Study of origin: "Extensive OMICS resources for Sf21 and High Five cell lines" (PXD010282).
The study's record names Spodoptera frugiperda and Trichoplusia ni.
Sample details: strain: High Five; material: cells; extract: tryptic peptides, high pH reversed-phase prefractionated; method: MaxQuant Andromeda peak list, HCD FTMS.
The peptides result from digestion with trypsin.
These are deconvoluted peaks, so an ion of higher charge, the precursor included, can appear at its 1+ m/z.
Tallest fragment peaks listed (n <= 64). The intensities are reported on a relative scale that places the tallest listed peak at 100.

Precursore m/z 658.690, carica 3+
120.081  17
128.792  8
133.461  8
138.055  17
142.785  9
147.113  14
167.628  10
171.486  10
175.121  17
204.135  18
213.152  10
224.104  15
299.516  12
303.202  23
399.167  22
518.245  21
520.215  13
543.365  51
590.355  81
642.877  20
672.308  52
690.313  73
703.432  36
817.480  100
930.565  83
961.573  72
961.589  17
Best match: AM(+15.99)TEAGLPGSIINISSIVGK
Est. probability: 90%
Mods: oxidation on M2
Molecular formula: C85H148N22O29S
Calculated monoisotopic mass: 1973.0503 Da
Intensity explained: 62%
Cleavages seen: 9 of 19
Protein: (3R)-3-hydroxyacyl-CoA dehydrogenase (LOC113494539, A0A7E5VKA9)
Species: Trichoplusia ni
Stretches of unproven order: A1-A5, G6-L7, P8-I11, S15-I17
Peaks accounted for: 147.113 y1, 204.135 y2, 303.202 y3, 520.215 b5, 590.355 y6, 642.877 y13++, 672.308 b7-H2O, 690.313 b7, 703.432 y7, 817.480 y8, 930.565 y9